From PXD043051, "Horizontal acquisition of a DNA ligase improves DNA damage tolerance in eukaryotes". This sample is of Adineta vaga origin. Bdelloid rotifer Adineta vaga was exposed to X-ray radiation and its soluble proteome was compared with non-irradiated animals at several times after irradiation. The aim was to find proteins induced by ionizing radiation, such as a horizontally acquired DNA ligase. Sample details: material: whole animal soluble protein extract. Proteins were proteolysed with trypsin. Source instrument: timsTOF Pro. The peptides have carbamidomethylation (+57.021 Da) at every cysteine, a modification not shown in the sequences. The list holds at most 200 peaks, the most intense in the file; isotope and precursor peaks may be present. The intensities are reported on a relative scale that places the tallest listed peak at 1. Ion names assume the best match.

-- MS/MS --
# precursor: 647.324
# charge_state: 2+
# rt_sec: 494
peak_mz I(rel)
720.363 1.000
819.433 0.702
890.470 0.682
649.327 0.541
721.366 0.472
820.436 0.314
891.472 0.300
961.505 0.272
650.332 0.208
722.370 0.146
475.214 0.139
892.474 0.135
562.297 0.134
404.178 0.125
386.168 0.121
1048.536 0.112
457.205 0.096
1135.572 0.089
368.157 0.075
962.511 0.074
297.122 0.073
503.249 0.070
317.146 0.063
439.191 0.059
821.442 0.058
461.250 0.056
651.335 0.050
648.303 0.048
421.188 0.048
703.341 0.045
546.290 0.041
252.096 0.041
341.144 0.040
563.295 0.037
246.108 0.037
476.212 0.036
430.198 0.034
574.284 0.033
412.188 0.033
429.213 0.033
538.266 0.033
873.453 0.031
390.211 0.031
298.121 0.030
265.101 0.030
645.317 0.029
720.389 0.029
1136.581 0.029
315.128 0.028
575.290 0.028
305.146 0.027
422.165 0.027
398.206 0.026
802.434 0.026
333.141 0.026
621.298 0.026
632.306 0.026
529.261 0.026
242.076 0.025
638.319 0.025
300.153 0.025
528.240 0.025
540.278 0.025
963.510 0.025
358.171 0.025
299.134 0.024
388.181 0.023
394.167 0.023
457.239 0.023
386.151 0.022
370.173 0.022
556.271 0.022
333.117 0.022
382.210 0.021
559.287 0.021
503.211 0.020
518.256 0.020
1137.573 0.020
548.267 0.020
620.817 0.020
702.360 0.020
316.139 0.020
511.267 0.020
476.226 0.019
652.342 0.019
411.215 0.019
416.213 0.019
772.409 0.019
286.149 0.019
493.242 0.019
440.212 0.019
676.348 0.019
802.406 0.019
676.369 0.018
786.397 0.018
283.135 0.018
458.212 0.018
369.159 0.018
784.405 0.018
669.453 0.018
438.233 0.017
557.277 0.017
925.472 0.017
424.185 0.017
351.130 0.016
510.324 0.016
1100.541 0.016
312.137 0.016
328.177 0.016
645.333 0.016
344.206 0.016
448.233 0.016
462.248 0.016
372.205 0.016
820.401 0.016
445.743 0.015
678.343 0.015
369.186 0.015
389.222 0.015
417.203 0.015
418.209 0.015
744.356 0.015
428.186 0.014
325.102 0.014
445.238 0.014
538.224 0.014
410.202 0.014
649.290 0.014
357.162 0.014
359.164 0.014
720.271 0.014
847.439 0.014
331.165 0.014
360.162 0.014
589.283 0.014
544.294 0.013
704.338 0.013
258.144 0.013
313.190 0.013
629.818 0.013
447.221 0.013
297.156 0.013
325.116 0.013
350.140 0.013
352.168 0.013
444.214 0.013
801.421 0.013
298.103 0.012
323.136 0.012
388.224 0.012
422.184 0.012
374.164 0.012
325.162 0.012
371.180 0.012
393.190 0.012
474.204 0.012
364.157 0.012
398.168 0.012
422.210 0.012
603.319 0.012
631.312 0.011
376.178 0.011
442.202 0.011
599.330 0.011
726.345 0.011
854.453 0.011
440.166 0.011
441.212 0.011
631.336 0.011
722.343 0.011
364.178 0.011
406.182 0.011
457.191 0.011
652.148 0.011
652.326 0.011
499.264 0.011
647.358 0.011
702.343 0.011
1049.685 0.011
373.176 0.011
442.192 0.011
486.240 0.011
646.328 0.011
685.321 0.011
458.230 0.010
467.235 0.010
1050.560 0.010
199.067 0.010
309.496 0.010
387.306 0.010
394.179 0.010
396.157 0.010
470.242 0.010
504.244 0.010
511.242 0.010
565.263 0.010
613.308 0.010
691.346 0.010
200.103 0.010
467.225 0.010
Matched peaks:
* 390.211 = y3 +SQR
* 461.250 = y4 +A
* 562.297 = y5 +T
* 649.327 = y6 +S
* 720.363 = y7 +A
* 819.433 = y8 +V
* 890.470 = y9 +A
* 445.743 = y9++
* 961.505 = y10 +A
* 1048.536 = y11 +S
* 1135.572 = y12 +S
* 246.108 = b3 +ASS
* 333.141 = b4 +S
* 404.178 = b5 +A
* 475.214 = b6 +A
* 574.284 = b7 +V
* 645.317 = b8 +A
* 286.149 = y2-NH3
* 631.312 = y6-H2O
* 632.306 = y6-NH3
* 702.360 = y7-H2O
* 703.341 = y7-NH3
* 352.168 = y7-NH3++
* 801.421 = y8-H2O
* 802.406 = y8-NH3
* 559.287 = y12-H2O++
* 315.128 = b4-H2O
* 386.168 = b5-H2O
* 457.205 = b6-H2O
* 556.271 = b7-H2O
* 305.146 = a4
* 447.221 = a6
* 546.290 = a7
* 638.319 = p-H2O++
* 258.144 = internal VAS
* 313.190 = internal AAVA
* 317.146 = internal SSAA
* 388.181 = internal TASQ
* 458.212 = b6-H2O 13C
* 563.295 = y5 13C
* 650.332 = y6 13C
* 651.335 = y6 13C2
* 652.342 = y6 13C3
* 721.366 = y7 13C
* 722.370 = y7 13C2
* 820.436 = y8 13C
* 821.442 = y8 13C2
* 891.472 = y9 13C
* 892.474 = y9 13C2
* 962.511 = y10 13C
* 963.510 = y10 13C2
* 1136.581 = y12 13C
Leading candidate: ASSSAAVASTASQR
ID confidence: 0.99
Mods: none | Molecular formula: C50H88N18O22 | Matched intensity: 71% | Bond coverage: 10 of 13